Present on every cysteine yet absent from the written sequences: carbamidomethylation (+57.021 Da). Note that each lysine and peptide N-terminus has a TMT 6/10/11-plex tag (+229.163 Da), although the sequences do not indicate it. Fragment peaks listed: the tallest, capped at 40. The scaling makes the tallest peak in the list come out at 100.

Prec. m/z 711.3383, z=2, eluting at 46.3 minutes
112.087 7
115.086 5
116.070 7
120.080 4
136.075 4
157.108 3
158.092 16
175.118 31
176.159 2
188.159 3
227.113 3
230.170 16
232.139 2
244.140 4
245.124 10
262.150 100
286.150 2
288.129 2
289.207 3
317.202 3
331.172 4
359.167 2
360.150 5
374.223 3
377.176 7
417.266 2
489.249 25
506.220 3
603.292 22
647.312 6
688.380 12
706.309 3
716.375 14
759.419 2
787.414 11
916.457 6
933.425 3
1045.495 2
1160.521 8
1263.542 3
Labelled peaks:
ion	m/z
y1	175.118
y2	262.150
y3	377.176
y4	506.220
y8	933.425
b1	317.202
b2	374.223
b3	489.249
b4	603.292
b5	716.375
b6	787.414
b7	916.457
b8	1045.495
b9	1160.521
y1-H2O	157.108
y1-NH3	158.092
y2-H2O	244.140
y2-NH3	245.124
y3-H2O	359.167
y3-NH3	360.150
a1	289.207
a5	688.380
a6	759.419
imm. R-NH3	112.087
cleaved tag	230.170
Candidate sequences:
  SGDNLAEEN(+0.98)SR: secure
Mods: deamidation on N9; Precursor error: -0.9 ppm; Intensity explained: 86%; Bond coverage: 10 of 10; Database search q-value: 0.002; From protein: Oxysterol-binding protein-related protein 3 (OSBPL3, Q9H4L5); Stretches of unproven order: none

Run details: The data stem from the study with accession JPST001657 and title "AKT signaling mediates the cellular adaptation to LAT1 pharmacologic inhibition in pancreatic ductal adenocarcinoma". The sample was obtained from Homo sapiens. Peptides were produced with trypsin as the protease. The instrument was Q Exactive.